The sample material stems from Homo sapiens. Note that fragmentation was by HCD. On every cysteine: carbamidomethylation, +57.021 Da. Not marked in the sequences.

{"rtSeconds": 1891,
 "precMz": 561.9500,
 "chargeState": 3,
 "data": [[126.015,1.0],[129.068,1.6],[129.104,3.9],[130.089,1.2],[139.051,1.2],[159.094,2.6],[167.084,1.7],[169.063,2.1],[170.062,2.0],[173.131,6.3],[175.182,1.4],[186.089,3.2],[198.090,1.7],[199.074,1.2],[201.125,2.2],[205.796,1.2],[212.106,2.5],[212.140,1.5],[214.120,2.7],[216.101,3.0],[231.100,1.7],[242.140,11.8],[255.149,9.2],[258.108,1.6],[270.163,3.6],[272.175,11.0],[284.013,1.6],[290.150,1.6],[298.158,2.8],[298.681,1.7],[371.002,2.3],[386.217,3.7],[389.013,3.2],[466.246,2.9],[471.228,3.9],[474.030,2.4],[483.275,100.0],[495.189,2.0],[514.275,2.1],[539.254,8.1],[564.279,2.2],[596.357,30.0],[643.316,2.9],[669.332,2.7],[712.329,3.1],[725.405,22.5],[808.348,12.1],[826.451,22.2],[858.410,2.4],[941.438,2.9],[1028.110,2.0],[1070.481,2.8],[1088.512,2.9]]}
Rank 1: LSQGQESQTELPNPR
Certainty: high, 90%
Calculated monoisotopic mass: 1682.8224 Da | Precursor mass error: +3.4 ppm | Bonds covered: 9 of 14 | Taxon: Homo sapiens | Residues whose order the peaks leave open: L1-S2, Q3-Q5, S7-Q8, P14-R15
Interpreted peaks: 483.275 y4+, 596.357 y5+, 725.405 y6+, 826.451 y7+, 242.140 y4++, 272.175 y2+, 255.149 y2-NH3+, 173.131 a2+, 386.217 y3+, 186.089 int(QG), 712.329 b7-H2O+, 216.101 int(SQ), 466.246 y4-NH3+, 1088.512 b10+, 643.316 b6+, 941.438 b9-H2O+, 1070.481 b10-H2O+, 669.332 y12-H2O++, 212.106 int(PN), 858.410 b8+, 201.125 b2+, 514.275 b5+, 231.100 int(TE), 298.681 y5++, 198.090 int(SQ-H2O)